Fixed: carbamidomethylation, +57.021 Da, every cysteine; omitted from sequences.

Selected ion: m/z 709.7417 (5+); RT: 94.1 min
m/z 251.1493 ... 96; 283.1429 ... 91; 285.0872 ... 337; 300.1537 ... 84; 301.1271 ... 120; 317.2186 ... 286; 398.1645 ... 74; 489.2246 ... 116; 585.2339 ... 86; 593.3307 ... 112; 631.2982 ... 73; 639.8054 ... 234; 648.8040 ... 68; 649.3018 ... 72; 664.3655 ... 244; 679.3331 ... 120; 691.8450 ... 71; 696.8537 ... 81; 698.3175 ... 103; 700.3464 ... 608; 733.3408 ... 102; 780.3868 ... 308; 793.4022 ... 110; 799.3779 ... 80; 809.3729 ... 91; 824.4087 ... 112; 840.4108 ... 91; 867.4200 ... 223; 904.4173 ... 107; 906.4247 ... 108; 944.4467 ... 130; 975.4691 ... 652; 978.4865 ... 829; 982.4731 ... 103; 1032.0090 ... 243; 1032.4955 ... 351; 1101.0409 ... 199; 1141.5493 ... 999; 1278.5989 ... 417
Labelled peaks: 317.2186 y3; 593.3307 y5; 664.3655 y6; 793.4022 y7; 978.4865 y9; 1141.5493 y10; 1278.5989 y11; 639.8054 y11^2; 780.3868 y14^2; 867.4200 y16^2; 975.4691 y18^2; 1032.0090 y19^2; 906.4247 b16^2; 631.2982 y11-NH3^2; 585.2339 b5-NH3; 698.3175 b6-NH3; 799.3779 b7-NH3; 733.3408 b13-NH3^2; 251.1493 int LH; 300.1537 int EGL; 301.1271 int HY
Interpretation: WDDGKLTEDATLHISESSPALHYGQEAFEGLK (90%)
Formula: C157H234N40O54
Matched intensity: 66%
Bond coverage: 11 of 31
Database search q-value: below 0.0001
Observed mass: 3543.672 Da

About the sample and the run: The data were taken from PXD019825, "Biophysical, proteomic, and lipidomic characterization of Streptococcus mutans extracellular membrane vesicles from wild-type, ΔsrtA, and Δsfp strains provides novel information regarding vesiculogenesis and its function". Sample species: Streptococcus mutans serotype C. Conditions of this sample: material: cytoplasmic membrane; medium: Terleckyj defined medium; genotype: srtA deletion. The proteins underwent trypsin digestion. The instrument used was Q Exactive HF.